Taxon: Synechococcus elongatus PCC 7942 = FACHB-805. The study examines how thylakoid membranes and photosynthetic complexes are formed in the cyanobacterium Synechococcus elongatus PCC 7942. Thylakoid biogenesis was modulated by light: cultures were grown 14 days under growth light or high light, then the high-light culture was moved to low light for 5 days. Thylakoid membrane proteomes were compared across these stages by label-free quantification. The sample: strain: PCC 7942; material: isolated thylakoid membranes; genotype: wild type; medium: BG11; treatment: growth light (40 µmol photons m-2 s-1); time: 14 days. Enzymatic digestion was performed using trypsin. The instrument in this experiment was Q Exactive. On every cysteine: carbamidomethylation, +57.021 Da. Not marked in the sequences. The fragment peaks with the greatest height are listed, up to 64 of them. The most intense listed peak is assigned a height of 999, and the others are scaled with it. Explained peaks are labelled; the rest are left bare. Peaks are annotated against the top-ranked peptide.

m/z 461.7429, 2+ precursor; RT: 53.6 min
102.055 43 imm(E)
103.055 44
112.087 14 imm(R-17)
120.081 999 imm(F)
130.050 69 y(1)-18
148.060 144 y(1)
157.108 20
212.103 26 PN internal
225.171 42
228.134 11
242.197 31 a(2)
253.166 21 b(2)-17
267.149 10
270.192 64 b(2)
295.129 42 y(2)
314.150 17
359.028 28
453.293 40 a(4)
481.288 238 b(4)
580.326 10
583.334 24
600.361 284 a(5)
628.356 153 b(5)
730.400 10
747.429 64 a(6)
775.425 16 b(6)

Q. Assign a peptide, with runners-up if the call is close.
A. {"RLPNFFE": "95%"}

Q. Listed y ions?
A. y1 and y2.

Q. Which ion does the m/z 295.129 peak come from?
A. Peak at m/z 295.129, assigned y(2): the last 2 residues (FE), charge 1+.

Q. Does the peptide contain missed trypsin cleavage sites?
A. 1 left uncut: after R1.